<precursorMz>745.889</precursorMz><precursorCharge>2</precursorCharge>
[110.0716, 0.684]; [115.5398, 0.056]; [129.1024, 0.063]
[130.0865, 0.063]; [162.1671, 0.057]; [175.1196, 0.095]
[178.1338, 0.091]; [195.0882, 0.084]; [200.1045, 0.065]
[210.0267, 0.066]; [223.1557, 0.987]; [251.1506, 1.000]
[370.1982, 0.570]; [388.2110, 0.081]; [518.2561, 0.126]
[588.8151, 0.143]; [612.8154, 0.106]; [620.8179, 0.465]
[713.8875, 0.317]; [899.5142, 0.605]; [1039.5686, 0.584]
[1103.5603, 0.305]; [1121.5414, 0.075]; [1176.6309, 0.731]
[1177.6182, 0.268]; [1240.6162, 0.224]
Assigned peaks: 175.12 = y1 +R; 899.51 = y8; 1103.56 = y10 +GM[+15.9949]; 1240.62 = y11 +H; 620.82 = y11++; 251.15 = b2 +HI; 388.21 = b3 +H; 1039.57 = y10-CH4SO; 1176.63 = y11-CH4SO; 588.82 = y11-CH4SO++; 370.20 = b3-H2O; 223.16 = a2; 713.89 = p-CH4SO++; 195.09 = internal HG; 110.07 = immonium H
Hits:
1) HIHGM[+15.9949]PLGMVLNR, 90%
Molecular formula: C64H107N21O16S2; Matched intensity: 87%; Backbone bonds with an ion: 4 of 12; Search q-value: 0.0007

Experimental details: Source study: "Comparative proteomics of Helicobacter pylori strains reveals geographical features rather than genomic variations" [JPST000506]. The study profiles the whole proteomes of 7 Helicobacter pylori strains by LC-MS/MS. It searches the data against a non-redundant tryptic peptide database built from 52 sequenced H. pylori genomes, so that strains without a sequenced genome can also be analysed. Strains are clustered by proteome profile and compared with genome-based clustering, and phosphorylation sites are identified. Conditions of this sample: organism: Helicobacter pylori. Proteolytic enzyme: trypsin.